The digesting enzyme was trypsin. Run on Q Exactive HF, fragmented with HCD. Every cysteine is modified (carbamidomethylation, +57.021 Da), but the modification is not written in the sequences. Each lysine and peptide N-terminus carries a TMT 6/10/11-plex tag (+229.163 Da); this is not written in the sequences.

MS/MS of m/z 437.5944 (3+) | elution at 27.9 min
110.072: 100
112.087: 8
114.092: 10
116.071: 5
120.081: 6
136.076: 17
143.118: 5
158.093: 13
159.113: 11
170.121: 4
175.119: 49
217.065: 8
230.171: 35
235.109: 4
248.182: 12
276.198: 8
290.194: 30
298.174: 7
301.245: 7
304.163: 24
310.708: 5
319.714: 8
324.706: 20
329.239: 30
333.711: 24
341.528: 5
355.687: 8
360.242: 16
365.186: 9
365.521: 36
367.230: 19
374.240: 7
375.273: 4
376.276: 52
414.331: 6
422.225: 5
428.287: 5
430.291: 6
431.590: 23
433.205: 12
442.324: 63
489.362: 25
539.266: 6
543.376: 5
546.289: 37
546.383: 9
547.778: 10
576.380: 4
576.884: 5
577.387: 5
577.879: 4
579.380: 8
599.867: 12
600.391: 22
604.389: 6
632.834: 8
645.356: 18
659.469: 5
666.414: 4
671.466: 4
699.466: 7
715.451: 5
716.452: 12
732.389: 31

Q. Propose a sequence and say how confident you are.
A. VIHSVLEER
Conf.: very high
Lower-ranked matches: none found

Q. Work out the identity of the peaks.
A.
110.072 → H immonium
112.087 → R-NH3 immonium
158.093 → y1-NH3
175.119 → y1
230.171 → whole tag
290.194 → b3 2+
301.245 → a1
304.163 → y2
324.706 → b4-H2O 2+
329.239 → b1
333.711 → b4 2+
374.240 → b5-H2O 2+
414.331 → a2
431.590 → parent-H2O 3+
433.205 → y3
442.324 → b2
546.289 → y4
579.380 → b3
645.356 → y5
666.414 → b4
732.389 → y6

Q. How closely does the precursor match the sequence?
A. Calculation gives m/z 437.5925, hence an error of +4.3 ppm.

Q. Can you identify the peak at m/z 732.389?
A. m/z 732.389 is y6: the last 6 residues (SVLEER), charge 1+.

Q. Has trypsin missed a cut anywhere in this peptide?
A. Zero.